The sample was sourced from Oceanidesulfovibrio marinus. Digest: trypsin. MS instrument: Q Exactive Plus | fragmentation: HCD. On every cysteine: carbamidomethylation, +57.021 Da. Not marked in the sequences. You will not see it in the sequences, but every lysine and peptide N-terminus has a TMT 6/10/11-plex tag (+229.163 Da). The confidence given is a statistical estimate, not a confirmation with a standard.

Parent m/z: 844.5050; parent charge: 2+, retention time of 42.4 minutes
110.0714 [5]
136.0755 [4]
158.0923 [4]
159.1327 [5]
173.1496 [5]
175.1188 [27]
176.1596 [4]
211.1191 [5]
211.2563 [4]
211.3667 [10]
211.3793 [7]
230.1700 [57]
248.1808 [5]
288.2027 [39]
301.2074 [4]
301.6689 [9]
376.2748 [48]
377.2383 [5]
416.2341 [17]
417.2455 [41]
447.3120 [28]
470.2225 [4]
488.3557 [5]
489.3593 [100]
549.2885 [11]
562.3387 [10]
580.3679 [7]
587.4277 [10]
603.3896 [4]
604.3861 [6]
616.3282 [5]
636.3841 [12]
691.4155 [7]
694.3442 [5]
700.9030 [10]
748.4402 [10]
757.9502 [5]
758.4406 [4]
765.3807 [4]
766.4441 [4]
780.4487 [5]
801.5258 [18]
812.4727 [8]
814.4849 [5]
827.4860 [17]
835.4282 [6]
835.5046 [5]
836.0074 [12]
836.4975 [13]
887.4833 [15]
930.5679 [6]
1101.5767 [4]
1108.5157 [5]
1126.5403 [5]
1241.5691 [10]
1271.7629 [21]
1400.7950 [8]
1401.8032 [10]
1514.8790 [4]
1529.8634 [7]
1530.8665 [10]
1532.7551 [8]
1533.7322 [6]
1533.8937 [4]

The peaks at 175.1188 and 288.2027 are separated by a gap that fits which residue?
Taking the difference yields 113.0839, in agreement with leucine or isoleucine (L/I), residue mass 113.0841.

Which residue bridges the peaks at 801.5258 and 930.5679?
The gap amounts to 129.0421; the matching residue is glutamate (E) at residue mass 129.0426.

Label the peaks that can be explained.
175.1188 = y1; 288.2027 = y2; 417.2455 = y3; 758.4406 = y6; 887.4833 = y7; 1101.5767 = y9; 587.4277 = b1; 801.5258 = b3; 930.5679 = b4; 1271.7629 = b7; 636.3841 = b7^2+; 1400.7950 = b8; 700.9030 = b8^2+; 158.0923 = y1-NH3; 748.4402 = b9-H2O^2+; 835.5046 = precursor-H2O^2+; 230.1700 = tag ion; 1401.8032 = b8 M+1

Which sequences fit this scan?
{"KVDEIIDELR": 0.99}

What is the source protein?
NADH-quinone oxidoreductase subunit NuoE (nuoE, A0A6P1ZG15), residues 146 to 155.

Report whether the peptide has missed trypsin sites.
1 missed: after K1.

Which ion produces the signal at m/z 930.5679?
mz=930.5679; ion=b4; description=the first 4 residues (KVDE), charge 1+